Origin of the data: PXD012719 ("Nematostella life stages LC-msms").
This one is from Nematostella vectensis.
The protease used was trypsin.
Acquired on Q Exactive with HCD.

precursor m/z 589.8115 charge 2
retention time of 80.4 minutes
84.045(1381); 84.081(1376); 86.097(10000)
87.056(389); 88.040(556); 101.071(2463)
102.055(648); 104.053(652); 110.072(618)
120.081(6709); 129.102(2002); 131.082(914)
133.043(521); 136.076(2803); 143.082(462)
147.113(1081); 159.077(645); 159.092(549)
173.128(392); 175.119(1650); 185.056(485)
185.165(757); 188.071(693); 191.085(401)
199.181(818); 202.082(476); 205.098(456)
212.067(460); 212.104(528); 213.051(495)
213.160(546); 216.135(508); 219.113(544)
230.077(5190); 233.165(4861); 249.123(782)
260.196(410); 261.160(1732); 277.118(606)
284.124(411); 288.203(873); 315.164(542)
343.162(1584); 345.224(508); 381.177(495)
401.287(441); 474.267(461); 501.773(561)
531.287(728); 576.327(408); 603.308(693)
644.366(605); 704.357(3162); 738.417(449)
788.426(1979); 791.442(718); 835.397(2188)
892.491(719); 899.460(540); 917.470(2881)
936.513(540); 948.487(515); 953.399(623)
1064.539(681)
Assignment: SAQTFLNEIR, probability 0.95
Elemental formula: C51H83N15O17; Mass error: -0.6 ppm; Matched intensity: 36%; Backbone bonds with an ion: 7 of 9
Annotated peaks: {"immonium E-H2O": 84.045, "immonium L/I": 86.097, "immonium N": 87.056, "immonium Q": 101.071, "immonium E": 102.055, "immonium F": 120.081, "a2": 131.082, "b2": 159.077, "y1": 175.119, "y2": 288.203, "y8-H2O²⁺": 501.773, "y4": 531.287, "y5": 644.366, "y6": 791.442, "y7": 892.491}